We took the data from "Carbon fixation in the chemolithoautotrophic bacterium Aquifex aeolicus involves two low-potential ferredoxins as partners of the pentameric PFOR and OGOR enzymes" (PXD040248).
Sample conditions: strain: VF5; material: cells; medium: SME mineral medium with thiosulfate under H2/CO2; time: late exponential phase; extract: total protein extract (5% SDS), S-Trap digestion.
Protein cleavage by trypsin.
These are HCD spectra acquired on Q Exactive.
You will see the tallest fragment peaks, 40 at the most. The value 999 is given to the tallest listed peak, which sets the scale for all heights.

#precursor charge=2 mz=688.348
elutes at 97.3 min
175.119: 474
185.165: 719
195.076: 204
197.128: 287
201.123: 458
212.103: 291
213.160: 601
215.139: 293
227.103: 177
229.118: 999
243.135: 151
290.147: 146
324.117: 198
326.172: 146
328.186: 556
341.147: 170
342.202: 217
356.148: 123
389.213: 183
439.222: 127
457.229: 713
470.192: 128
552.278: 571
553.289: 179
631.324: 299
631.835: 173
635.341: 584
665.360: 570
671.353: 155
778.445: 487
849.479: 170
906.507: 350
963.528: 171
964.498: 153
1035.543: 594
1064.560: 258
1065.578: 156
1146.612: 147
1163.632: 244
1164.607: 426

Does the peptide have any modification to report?
No, none to report.

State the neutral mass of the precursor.
M = (m/z − 1.00728) × 2 = 1374.681 Da.

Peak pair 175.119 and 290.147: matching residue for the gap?
Here the gap is 115.028, a match for aspartate (D) with its residue mass of 115.027.

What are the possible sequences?
NPEEQLLYVDR (prob. 99%)

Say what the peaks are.
1035.543,y8
552.278,y4
665.360,y5
778.445,y6
175.119,y1
1164.607,y9
906.507,y7
631.324,y10 2+
212.103,b2
195.076,b2-NH3
324.117,b3-NH3
389.213,y3
341.147,b3
290.147,y2
470.192,b4
356.148,int. PEE